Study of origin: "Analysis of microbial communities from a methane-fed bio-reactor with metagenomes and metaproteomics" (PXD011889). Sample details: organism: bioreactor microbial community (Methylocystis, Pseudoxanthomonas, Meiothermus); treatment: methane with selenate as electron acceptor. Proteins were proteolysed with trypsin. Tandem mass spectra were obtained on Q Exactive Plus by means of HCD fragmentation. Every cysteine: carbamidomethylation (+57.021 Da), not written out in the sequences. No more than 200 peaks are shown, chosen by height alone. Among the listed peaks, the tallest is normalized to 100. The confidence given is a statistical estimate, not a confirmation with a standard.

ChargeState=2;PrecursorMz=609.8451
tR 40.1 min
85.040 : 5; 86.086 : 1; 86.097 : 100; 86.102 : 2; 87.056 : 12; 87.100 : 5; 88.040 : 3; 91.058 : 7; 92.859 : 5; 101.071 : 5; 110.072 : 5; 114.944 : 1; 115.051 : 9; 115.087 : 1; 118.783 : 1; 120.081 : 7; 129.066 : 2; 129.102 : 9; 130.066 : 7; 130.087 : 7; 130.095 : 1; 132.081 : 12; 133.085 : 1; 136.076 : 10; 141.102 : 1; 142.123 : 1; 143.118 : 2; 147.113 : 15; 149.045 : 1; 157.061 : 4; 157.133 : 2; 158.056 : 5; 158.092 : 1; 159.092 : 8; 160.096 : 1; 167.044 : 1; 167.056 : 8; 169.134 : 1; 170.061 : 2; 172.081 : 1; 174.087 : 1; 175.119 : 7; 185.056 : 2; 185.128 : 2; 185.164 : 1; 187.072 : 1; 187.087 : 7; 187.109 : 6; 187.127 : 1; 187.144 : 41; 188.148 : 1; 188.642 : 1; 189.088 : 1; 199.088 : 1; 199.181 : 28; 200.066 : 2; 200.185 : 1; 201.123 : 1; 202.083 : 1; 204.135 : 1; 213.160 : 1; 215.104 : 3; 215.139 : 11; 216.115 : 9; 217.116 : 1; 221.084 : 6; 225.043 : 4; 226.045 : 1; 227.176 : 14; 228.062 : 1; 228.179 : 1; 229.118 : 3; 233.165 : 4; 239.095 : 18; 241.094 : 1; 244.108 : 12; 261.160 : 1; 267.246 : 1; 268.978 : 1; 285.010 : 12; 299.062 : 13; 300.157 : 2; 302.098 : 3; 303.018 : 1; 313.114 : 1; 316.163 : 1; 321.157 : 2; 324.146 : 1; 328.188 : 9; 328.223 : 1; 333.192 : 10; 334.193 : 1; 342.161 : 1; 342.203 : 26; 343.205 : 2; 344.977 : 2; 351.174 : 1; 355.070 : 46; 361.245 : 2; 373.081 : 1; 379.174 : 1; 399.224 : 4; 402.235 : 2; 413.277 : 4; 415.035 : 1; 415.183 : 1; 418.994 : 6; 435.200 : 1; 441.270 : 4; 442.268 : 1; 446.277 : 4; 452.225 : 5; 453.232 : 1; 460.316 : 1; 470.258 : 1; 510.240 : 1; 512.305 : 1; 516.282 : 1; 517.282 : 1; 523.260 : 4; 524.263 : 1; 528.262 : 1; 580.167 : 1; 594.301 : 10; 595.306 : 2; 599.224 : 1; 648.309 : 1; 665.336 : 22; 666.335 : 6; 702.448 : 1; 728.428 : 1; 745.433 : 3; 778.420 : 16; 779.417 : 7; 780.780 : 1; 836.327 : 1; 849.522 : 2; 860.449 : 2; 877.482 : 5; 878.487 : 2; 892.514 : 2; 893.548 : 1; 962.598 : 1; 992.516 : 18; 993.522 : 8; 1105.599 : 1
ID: ILDVIAAAGGYR (near certain)
Molecular formula: C55H91N15O16
Theoretical neutral mass: 1217.6768 Da
Precursor error: -1.0 ppm
Explained intensity: 43%
Backbone bonds with an ion: 9 of 11
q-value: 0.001
Source protein: Capsular polysaccharide biosynthesis protein (LMG27198_05800, A0A9W6GR89)
Protein positions: 204-215
Stretches of unproven order: G9-Y11
Peak annotations: [(175.119, "y1"), (452.225, "y4"), (523.260, "y5"), (594.301, "y6"), (665.336, "y7"), (778.420, "y8"), (877.482, "y9"), (992.516, "y10"), (1105.599, "y11"), (227.176, "b2"), (342.203, "b3"), (441.270, "b4"), (158.092, "y1-NH3"), (321.157, "y2-NH3"), (435.200, "y4-NH3"), (648.309, "y7-NH3"), (199.181, "a2"), (413.277, "a4"), (328.188, "int(LDV)"), (399.224, "int(DVIA)"), (86.097, "L/I immonium"), (88.040, "D immonium"), (136.076, "Y immonium"), (87.100, "L/I immonium+i"), (200.185, "a2+i"), (228.179, "b2+i"), (343.205, "b3+i"), (453.232, "y4+i"), (524.263, "y5+i"), (595.306, "y6+i"), (666.335, "y7+i"), (779.417, "y8+i"), (878.487, "y9+i"), (993.522, "y10+i")]